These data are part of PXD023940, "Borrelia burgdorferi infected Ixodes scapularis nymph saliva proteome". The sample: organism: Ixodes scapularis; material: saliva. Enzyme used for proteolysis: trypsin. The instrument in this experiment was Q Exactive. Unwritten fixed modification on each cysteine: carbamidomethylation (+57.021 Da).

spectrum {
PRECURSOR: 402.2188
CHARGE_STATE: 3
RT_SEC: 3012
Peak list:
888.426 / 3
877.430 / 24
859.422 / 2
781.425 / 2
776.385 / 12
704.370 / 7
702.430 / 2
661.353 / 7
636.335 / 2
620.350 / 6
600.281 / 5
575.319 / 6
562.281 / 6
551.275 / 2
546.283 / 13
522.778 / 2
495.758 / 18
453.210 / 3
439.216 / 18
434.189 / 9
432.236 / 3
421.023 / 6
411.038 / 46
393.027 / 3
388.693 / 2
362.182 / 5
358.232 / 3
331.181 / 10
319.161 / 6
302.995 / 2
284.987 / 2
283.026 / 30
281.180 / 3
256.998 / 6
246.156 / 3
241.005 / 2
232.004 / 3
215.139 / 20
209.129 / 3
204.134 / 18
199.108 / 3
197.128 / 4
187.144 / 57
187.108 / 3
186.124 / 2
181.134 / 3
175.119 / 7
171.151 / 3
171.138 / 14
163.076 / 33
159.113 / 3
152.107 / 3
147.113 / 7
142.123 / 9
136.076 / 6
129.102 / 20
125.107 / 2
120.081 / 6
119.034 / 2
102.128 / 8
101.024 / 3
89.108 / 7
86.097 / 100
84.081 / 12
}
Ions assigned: 86.097 [imm(L/I)]; 187.144 [a2]; 877.430 [y8]; 215.139 [b2]; 129.102 [y1-H2O]; 439.216 [y8(2+)]; 495.758 [y9(2+)]; 204.134 [y2]; 546.283 [y10(2+)]; 776.385 [y7]; 84.081 [imm(K-NH3)]; 331.181 [y6(2+)]; 434.189 [y4]; 661.353 [y6]; 147.113 [y1]; 562.281 [y5]; 319.161 [y3]; 197.128 [b2-H2O]; 187.108 [y2-NH3]; 186.124 [y2-H2O]; 859.422 [y8-H2O]; 388.693 [y7(2+)]
Leading candidate: LTLTDVKDDGK 0.99
PTMs: none
Formula: C51H89N13O20
Theoretical neutral mass: 1203.6347 Da
Mass error: -0.1 ppm
Explained intensity: 58%
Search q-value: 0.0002
Residues the ladder does not order: none